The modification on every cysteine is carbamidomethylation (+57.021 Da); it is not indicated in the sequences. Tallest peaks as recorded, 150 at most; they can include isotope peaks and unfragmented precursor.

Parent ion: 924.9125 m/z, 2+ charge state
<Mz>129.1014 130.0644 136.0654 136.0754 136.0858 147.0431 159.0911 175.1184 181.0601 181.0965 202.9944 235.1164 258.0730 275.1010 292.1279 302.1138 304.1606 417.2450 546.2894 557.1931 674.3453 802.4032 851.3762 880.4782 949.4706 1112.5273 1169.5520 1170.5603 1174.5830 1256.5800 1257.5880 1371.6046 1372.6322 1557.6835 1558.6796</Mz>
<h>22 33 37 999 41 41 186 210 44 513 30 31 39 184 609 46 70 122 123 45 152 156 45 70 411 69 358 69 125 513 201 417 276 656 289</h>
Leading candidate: YQWDSGYFQQEIER
Chance of being right: 99%
Alternatives: none
Modifications: none | Calculated mass: 1847.8115 Da | Error: -0.6 ppm | Bond coverage: 12 of 13 | From protein: Photosystem II CP47 reaction center protein (psbB, G9FIA1) | Location: 273-286 | Species: Phaeocystis antarctica | Observed mass: 1847.810 Da | Order taken from the database: Y1-Q2
Ions assigned: Y immonium (136.0754) | y12 (1557.6835) | b2 (292.1279) | y10 (1256.5800) | y11 (1371.6046) | y7 (949.4706) | y9 (1169.5520) | y12 isotope (1558.6796) | y1 (175.1184) | y10 isotope (1257.5880) | W immonium (159.0911) | b2-NH3 (275.1010) | y6 (802.4032) | y5 (674.3453) | y4 (546.2894) | y3 (417.2450) | y2 (304.1606) | y9 isotope (1170.5603) | y8 (1112.5273) | internal-WD (302.1138)

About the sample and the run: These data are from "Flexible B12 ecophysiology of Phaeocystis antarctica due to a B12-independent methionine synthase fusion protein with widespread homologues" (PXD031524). Sample from Phaeocystis antarctica. The protease used was trypsin. Spectra from Q Exactive.